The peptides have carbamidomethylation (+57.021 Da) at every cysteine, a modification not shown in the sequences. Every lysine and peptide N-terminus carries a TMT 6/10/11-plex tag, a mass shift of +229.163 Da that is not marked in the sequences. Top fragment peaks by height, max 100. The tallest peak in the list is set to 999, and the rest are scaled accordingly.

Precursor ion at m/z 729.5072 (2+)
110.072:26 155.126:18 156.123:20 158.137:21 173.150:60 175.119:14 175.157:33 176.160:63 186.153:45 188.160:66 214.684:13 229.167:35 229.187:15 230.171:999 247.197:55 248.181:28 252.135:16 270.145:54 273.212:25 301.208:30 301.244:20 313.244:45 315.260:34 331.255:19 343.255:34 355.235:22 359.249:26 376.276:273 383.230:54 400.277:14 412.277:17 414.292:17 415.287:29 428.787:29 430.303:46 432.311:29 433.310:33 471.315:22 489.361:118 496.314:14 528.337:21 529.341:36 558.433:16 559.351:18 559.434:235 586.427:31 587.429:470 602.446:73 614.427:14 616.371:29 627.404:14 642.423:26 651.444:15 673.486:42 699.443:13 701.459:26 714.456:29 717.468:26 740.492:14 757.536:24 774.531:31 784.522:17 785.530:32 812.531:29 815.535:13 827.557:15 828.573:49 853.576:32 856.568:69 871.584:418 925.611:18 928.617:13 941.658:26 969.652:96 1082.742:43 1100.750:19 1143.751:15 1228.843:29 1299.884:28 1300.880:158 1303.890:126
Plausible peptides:
1) KPTALLK, probability 99%
Molecular formula: C60[13C]12H127N12[15N]3O15
Calculated monoisotopic mass: 1456.9950 Da
Share of listed intensity explained: 65%
Backbone bonds with an ion: 6 of 6
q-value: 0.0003
Source protein: Titin (Ttn, A2ASS6)
Taxon: Mus musculus
Order not fixed by the main ion series: none
Peak identities: 230.171 -> cleaved tag, 252.135 -> int(PTA-H2O), 270.145 -> int(PTA), 359.249 -> y1-NH3, 376.276 -> y1, 383.230 -> int(PTAL), 428.787 -> b4²⁺, 489.361 -> y2, 496.314 -> int(PTALL), 559.434 -> a1, 587.429 -> b1, 602.446 -> y3, 673.486 -> y4, 757.536 -> a3, 774.531 -> y5, 785.530 -> b3, 828.573 -> a4, 853.576 -> y6-H2O, 856.568 -> b4, 871.584 -> y6, 941.658 -> a5, 969.652 -> b5, 1082.742 -> b6

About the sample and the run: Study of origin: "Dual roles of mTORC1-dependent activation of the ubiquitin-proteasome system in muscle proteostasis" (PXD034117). The analysed material came from Mus musculus. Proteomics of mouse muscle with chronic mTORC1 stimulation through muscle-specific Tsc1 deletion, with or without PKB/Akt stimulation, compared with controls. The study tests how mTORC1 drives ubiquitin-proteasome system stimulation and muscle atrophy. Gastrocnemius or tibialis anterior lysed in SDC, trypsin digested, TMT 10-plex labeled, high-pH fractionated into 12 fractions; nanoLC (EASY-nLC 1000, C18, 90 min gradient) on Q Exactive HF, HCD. Conditions of this sample: material: skeletal muscle. The proteins were cleaved with trypsin. Instrument used: Q Exactive HF.